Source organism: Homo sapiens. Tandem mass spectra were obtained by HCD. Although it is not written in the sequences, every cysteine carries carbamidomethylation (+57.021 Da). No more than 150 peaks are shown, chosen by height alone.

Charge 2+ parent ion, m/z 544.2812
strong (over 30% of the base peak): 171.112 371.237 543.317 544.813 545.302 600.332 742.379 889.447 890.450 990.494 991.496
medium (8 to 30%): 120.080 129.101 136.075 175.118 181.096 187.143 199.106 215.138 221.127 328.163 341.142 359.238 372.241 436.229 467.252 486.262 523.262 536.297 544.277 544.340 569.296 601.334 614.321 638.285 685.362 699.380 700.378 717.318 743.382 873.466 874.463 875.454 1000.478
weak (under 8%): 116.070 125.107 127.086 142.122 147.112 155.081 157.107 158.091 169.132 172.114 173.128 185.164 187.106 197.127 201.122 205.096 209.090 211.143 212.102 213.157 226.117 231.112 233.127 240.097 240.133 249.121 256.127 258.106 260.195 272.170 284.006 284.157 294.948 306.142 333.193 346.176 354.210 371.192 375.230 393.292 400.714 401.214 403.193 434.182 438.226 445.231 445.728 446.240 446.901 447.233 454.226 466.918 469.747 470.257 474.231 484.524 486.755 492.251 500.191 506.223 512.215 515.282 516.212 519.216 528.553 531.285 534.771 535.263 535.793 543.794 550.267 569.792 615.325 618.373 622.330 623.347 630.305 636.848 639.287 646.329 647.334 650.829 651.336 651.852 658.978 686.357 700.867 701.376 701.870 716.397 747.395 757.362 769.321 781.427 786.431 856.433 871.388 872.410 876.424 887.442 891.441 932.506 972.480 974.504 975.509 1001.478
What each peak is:
| m/z | ion |
|---|---|
| 175.118 | y1 |
| 371.237 | y3 |
| 486.262 | y4 |
| 614.321 | y5 |
| 685.362 | y6 |
| 742.379 | y7 |
| 889.447 | y8 |
| 445.231 | y8++ |
| 990.494 | y9 |
| 199.106 | b2 |
| 346.176 | b3 |
| 403.193 | b4 |
| 474.231 | b5 |
| 717.318 | b7 |
| 157.107 | y1-H2O |
| 158.091 | y1-NH3 |
| 354.210 | y3-NH3 |
| 972.480 | y9-H2O |
| 181.096 | b2-H2O |
| 328.163 | b3-H2O |
| 171.112 | a2 |
| 446.240 | a5 |
| 544.277 | precursor++ |
| 169.132 | internal PV-CO |
| 197.127 | internal PV |
| 205.096 | internal FG |
| 221.127 | internal TF-CO |
| 231.112 | internal TF-H2O |
| 249.121 | internal TF |
| 306.142 | internal TFG |
| 341.142 | internal QDP |
| 120.080 | F immonium |
| 172.114 | a2 iso1 |
| 372.241 | y3 iso1 |
| 615.325 | y5 iso1 |
| 743.382 | y7 iso1 |
| 890.450 | y8 iso1 |
| 991.496 | y9 iso1 |
Hits:
* PTFGAQDPVR [99%]
Mods: none
Molecular formula: C48H74N14O15
Theoretical neutral mass: 1086.5458 Da
Cleavages seen: 8 of 9
Species: Homo sapiens
Precursor neutral mass: 1086.548 Da
Order not fixed by the main ion series: P8-V9